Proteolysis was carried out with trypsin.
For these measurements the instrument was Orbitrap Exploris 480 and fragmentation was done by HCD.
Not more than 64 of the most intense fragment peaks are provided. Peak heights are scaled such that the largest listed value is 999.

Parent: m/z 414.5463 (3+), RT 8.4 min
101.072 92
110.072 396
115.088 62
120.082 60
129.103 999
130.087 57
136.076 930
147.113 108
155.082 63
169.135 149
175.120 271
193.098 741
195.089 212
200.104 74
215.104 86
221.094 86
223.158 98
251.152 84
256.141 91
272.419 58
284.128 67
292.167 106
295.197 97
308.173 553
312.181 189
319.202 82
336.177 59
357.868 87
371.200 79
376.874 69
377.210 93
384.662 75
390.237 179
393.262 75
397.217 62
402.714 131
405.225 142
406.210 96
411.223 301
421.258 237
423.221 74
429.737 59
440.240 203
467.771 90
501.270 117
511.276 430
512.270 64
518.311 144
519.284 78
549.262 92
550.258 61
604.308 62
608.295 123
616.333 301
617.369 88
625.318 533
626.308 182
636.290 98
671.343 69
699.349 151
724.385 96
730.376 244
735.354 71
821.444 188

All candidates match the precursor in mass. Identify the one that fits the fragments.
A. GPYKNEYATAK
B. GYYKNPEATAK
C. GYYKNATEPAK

B: GYYKNPEATAK.

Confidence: 0.99
Assignments: 129.103 y1-H2O, 136.076 Y immonium, 193.098 a2, 511.276 y9++, 616.333 y6, 730.376 y7, 626.308 b5, 390.237 y4, 608.295 b5-H2O, 501.270 y5-H2O, 147.113 y1, 406.210 int. YKN, 221.094 b2, 319.202 y3, 519.284 y5, 429.737 y8++, 130.087 y1-NH3
Probable co-eluting peptide: LGHIPVNAQHR (3+, m/z 414.57): 175.120 y1, 308.173 b3, 312.181 y2, 421.258 b4, 440.240 y3, 518.311 b5, 625.318 y5, 724.385 y6, 821.444 y7